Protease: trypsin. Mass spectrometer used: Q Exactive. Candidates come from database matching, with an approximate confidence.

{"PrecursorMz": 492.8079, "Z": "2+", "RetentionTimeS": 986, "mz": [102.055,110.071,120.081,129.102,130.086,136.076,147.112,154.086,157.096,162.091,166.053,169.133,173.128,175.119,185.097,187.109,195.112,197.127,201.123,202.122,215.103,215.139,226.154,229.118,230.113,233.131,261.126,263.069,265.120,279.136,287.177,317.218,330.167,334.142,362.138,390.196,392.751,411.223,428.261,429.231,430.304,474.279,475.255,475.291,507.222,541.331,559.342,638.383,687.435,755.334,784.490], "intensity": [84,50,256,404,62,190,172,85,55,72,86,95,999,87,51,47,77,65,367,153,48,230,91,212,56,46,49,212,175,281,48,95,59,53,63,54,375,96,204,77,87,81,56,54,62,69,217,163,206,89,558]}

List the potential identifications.
1. SIPKELGLK | secure, 99%

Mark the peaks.
* 102.055 = Imm-E
* 129.102 = y1-H2O
* 130.086 = y1-NH3
* 147.112 = y1
* 173.128 = a2
* 201.123 = b2
* 226.154 = internal PK
* 317.218 = y3
* 392.751 = y7 2+
* 430.304 = y4
* 541.331 = y5-H2O
* 559.342 = y5
* 638.383 = internal PKELGL
* 687.435 = y6
* 784.490 = y7

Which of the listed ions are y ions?
y1, y3, y4, y5, y6 and y7.

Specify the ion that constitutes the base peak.
The ion a2 accounts for m/z 173.128: the first 2 residues (SI), charge 1+, minus CO.

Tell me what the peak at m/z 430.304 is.
Assignment for m/z 430.304: y4, i.e. the last 4 residues (LGLK), charge 1+.

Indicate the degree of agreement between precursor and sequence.
The calculated m/z comes out at 492.8080, for an error of -0.3 ppm.